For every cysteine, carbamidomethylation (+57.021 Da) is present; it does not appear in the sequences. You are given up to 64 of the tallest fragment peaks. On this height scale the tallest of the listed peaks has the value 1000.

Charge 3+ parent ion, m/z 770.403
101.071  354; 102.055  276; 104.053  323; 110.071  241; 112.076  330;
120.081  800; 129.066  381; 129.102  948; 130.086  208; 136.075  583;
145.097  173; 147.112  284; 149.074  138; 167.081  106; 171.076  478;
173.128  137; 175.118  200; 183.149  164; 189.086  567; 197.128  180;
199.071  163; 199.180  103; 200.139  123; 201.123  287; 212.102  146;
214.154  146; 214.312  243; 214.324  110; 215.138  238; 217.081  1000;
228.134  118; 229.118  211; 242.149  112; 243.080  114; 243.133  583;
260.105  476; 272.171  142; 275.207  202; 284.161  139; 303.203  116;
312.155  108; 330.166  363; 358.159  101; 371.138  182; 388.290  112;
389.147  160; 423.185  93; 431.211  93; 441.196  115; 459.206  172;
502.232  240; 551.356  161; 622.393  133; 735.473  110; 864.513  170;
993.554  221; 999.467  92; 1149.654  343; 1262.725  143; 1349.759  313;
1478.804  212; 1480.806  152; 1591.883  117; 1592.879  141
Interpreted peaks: 217.081: b2; 129.102: y1-H2O; 136.075: imm(Y); 189.086: a2; 330.166: b3; 101.071: imm(Q); 1149.654: y9; 104.053: imm(M); 1349.759: y11; 147.112: y1; 102.055: imm(E); 502.232: int LEMQ; 993.554: y8; 1478.804: y12; 130.086: y1-NH3; 275.207: y2; 371.138: int EMQ-H2O; 459.206: b4; 864.513: y7; 199.071: b2-H2O; 551.356: y4; 389.147: int EMQ; 1262.725: y10; 1592.879: y13 isotope; 622.393: y5; 1591.883: y13; 441.196: b4-H2O; 388.290: y3; 735.473: y6; 312.155: b3-H2O; 358.159: int DLE; 431.211: a4
Candidate: TDLEMQIESLK[+27.9949]EELAYLKK - 90%
Calculated mass: 2308.1872 Da
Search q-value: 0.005
Protein's organism: Mus musculus

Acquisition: The sample was sourced from Mus musculus. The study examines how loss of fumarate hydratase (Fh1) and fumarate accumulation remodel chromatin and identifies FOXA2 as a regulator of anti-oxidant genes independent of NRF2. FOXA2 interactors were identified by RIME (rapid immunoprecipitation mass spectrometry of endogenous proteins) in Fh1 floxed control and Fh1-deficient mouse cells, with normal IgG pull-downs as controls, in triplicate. Recorded for this sample: strain: Fh1-/- clone 1 cell line; material: cells; genotype: Fh1 knockout; time: 48 hours culture; extract: RIME immunoprecipitation, on-bead tryptic digest. The protease here was trypsin. The fragmentation method was HCD, and the measurements were made on Q Exactive HF.